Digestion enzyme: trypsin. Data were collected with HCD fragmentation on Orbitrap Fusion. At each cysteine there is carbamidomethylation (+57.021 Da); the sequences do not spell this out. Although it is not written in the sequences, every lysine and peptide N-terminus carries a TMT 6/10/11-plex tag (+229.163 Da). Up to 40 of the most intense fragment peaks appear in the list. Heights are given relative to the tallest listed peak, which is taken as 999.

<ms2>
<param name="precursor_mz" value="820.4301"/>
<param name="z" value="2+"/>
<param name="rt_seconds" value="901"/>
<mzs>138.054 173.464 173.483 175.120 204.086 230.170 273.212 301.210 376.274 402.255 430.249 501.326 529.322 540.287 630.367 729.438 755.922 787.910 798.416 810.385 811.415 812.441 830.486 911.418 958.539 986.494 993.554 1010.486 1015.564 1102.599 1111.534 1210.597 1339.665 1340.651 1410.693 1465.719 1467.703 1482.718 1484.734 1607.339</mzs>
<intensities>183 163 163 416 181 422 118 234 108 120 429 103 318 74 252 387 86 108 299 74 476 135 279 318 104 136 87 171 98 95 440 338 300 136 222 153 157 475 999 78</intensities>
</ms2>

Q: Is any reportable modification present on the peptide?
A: None to report.

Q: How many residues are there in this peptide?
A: It contains 13 residues.

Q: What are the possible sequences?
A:
#1 AEVTVTQGSSFER [near certain, 99%]

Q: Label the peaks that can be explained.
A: 175.120 y1; 810.385 y7; 911.418 y8; 1010.486 y9; 1111.534 y10; 1210.597 y11; 1339.665 y12; 301.210 b1; 430.249 b2; 529.322 b3; 630.367 b4; 729.438 b5; 830.486 b6; 958.539 b7; 1015.564 b8; 1102.599 b9; 1465.719 b12; 273.212 a1; 402.255 a2; 501.326 a3; 811.415 precursor-18^2; 230.170 intact tag